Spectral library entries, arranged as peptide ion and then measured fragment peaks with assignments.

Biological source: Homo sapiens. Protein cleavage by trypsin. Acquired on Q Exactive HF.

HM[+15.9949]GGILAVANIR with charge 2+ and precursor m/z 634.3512
109.829;4%
110.072;100% = H immonium
111.664;3%
129.102;21%
136.076;6%
138.066;4%
141.624;4%
161.821;3%
169.134;4%
171.150;7%
175.119;20% = y1
193.109;27%
204.077;23%
206.830;5%
221.103;35% = b2-CH4SO
285.101;22% = b2
347.175;5%
351.440;4%
572.355;5% = y5
598.343;4%
601.338;7%
602.357;34%
602.851;16%
611.280;5%
630.665;4%
643.383;15% = y6
756.469;24% = y7
926.566;8% = y9
941.409;14%
983.600;73% = y10
1058.255;4%
1066.635;43% = y11-CH4SO
1130.637;5% = y11
How sure: high

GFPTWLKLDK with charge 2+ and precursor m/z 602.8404
117.278;3%
120.081;56% = F immonium
129.102;27% = y1-H2O
130.087;14% = y1-NH3
134.629;4%
136.076;11%
147.113;15% = y1
159.092;14% = W immonium
171.113;40% = int. PT-CO
177.102;100% = a2
181.097;5% = int. PT-H2O
185.166;5%
194.002;3%
199.108;35% = int. PT
205.098;12% = b2
242.187;7% = int. LK
262.140;7% = y2
284.059;3%
288.136;5% = int. TW
306.025;12%
367.177;16%
375.223;13% = y3
385.186;18% = b4-H2O
452.268;5% = y7^2+
452.398;3%
470.290;11%
485.310;6% = y4-H2O
491.791;4% = y8-H2O^2+
498.274;5% = int. PTWL
500.795;63% = y8^2+
503.320;31% = y4
541.349;6% = int. WLKL
616.405;23% = y5
626.368;6% = int. PTWLK
642.400;4%
721.451;4%
739.456;5%
802.483;52% = y6
836.466;3%
854.475;7%
903.530;52% = y7
913.519;5%
982.567;4% = y8-H2O
1000.579;42% = y8
How sure: high